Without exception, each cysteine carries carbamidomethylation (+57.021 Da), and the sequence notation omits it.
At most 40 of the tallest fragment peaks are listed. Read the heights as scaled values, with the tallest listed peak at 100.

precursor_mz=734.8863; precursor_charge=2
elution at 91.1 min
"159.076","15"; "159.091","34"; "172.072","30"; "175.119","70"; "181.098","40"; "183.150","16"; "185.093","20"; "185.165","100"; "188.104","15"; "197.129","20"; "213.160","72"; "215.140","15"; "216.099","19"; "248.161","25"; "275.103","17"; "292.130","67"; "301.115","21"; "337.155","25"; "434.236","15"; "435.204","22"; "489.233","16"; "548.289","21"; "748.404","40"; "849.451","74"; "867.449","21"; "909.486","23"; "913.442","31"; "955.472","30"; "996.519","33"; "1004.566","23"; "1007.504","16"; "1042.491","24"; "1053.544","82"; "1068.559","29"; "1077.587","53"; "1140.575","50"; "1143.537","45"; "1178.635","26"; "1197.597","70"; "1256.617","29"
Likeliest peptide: LVITEFNTQEFK (prob. 90%)
Modified residues: none
Calculated mass: 1467.7609 Da
Mass error: -2.0 ppm
Intensity explained: 22%
Protein: Archease (732964, Q1HPX5)
Location: 100-111
Taxon: Bombyx mori
Observed mass: 1467.758 Da
Order taken from the database: L1-V2, F6-K12
Peak identities: 913.442: y7 | 1042.491: y8 | 1143.537: y9 | 1256.617: y10 | 213.160: b2 | 185.165: a2

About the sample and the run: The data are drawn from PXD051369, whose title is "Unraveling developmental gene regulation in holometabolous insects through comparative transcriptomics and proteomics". Taxon: Bombyx mori. Conditions of this sample: material: whole animal; time: pupa, day 3 post-pupation; stage: pupa. The enzyme used for digestion was trypsin. Acquisition details: instrument Orbitrap Exploris 480, fragmentation HCD.